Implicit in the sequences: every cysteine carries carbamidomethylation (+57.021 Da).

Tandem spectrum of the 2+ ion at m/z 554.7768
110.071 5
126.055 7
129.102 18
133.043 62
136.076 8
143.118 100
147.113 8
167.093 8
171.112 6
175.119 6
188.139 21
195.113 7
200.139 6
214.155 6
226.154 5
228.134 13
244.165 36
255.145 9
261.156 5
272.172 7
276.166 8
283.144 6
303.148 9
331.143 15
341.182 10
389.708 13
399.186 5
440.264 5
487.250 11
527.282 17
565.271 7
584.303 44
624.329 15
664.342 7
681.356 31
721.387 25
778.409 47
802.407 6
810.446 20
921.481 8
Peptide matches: no confident match
Neutral mass: 1107.539 Da

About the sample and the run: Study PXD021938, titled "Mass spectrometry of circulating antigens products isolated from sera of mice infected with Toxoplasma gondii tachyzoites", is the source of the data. Serum collected 60 h post-infection was depleted of antibodies with Protein G agarose, immunoprecipitated with anti-ESA mouse serum on Protein G beads, separated by 10% SDS-PAGE, and analysed by LC-MS/MS on a Q Exactive HF. Digest: trypsin. Data acquired on Q Exactive HF.